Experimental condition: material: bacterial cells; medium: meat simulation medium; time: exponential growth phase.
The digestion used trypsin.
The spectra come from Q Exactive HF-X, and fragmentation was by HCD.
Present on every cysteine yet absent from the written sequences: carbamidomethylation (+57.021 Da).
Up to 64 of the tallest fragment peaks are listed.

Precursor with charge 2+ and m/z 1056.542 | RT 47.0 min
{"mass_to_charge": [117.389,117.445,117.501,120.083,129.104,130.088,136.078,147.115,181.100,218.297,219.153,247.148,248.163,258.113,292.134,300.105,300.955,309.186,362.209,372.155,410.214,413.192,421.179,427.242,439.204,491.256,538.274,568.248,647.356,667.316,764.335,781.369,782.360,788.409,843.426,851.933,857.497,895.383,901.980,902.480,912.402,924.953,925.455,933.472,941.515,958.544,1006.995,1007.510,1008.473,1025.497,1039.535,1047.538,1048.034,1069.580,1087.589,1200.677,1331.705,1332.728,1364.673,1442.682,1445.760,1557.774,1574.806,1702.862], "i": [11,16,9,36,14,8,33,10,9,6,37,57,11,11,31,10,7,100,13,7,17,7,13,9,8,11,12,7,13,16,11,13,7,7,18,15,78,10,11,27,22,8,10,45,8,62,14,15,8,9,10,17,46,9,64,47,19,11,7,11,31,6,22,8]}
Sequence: VFYQENMIETPLRENTK
Estimated confidence: 99%
Close rivals: n/a
Elemental formula: C93H146N24O30S
Calculated mass: 2111.0357 Da
Bonds covered: 15 of 16
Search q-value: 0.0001
From protein: DNA-directed RNA polymerase subunit epsilon (rnpZA, A0A1D2KQ32)
Location: 5-21
Taxon: Brochothrix thermosphacta
Measured neutral mass: 2111.069 Da
Peak identities: 857.497 y7, 1087.589 y9, 958.544 y8, 247.148 b2, 1200.677 y10, 1048.034 p-NH3++, 933.472 y15++, 219.153 a2, 120.083 immonium F, 136.078 immonium Y, 292.134 int. YQ, 1445.760 y12, 1574.806 y13, 912.402 b7, 1331.705 y11, 843.426 y14-NH3++, 1047.538 p-H2O++, 410.214 b3, 667.316 b5, 851.933 y14++, 1006.995 y16++, 129.104 y1-H2O, 647.356 y5, 781.369 b6, 421.179 int. YQE, 362.209 y3, 538.274 b4, 248.163 y2, 258.113 int. QE, 491.256 y4, 764.335 b6-NH3, 147.115 y1, 925.455 y15-NH3++ isotope, 895.383 b7-NH3, 1069.580 y9-H2O, 1025.497 b8, 130.088 y1-NH3, 1008.473 b8-NH3, 1702.862 y14, 439.204 int. FYQ, 924.953 y15-NH3++, 941.515 y8-NH3, 568.248 int. FYQE, 372.155 int. QEN, 1557.774 y13-NH3